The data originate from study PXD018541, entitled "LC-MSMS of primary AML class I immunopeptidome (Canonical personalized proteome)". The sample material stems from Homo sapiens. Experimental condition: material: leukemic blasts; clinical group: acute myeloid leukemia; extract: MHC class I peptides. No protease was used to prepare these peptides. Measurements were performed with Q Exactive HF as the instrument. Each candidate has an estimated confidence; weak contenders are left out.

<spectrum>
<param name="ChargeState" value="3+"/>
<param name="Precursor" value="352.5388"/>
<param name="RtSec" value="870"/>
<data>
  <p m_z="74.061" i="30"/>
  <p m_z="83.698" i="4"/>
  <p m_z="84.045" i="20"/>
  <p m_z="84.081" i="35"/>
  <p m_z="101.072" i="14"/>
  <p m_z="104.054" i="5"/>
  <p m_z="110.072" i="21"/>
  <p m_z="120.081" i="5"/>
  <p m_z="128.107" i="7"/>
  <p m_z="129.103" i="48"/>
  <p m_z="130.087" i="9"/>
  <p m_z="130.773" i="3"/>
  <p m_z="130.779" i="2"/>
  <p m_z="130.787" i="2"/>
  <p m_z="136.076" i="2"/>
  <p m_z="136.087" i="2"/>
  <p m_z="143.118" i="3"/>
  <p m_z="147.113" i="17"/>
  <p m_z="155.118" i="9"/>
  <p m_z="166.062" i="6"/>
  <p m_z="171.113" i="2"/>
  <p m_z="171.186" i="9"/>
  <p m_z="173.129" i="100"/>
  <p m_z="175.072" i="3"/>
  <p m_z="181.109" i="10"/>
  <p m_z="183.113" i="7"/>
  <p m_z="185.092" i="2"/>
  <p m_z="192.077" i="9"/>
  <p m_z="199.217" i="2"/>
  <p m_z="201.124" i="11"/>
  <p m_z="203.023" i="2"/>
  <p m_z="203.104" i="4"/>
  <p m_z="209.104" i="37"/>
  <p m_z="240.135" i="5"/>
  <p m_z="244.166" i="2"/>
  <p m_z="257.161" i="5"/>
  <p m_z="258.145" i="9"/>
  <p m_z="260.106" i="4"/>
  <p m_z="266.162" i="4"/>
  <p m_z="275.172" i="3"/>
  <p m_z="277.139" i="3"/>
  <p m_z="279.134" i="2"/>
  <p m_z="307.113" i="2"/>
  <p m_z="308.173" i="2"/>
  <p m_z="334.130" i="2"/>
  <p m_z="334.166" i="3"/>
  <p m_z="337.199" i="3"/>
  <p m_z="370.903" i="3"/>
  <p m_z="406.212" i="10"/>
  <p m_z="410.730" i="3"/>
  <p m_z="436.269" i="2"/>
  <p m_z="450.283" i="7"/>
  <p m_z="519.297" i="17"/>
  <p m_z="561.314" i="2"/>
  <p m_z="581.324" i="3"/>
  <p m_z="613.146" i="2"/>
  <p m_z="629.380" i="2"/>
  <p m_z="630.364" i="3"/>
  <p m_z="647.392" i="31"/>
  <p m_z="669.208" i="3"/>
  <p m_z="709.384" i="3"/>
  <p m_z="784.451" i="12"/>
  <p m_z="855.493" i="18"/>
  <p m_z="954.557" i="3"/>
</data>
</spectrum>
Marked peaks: 147.113 (y1 +K), 74.061 (y1 2+), 275.172 (y2 +Q), 406.212 (y3 +M), 519.297 (y4 +I), 647.392 (y5 +K), 784.451 (y6 +H), 855.493 (y7 +A), 954.557 (y8 +V), 201.124 (b2 +TV), 129.103 (y1-H2O), 130.087 (y1-NH3), 257.161 (y2-H2O), 258.145 (y2-NH3), 630.364 (y5-NH3), 183.113 (b2-H2O), 173.129 (a2), 244.166 (a3), 143.118 (int. VA-CO), 171.113 (int. VA), 181.109 (int. AH-CO), 209.104 (int. AH), 260.106 (int. MQ), 266.162 (int. HK), 308.173 (int. VAH), 337.199 (int. AHK), 436.269 (int. VAHK), 450.283 (int. AHKI), 84.045 (Q-NH3 immonium), 84.081 (K-NH3 immonium), 101.072 (Q immonium), 104.054 (M immonium), 110.072 (H immonium)
Assignment: TVAHKIMQK
Certainty: 99%
Calculated monoisotopic mass: 1054.5957 Da; Mass error: -1.1 ppm; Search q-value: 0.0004; Measured neutral mass: 1054.595 Da; Stretches of unproven order: none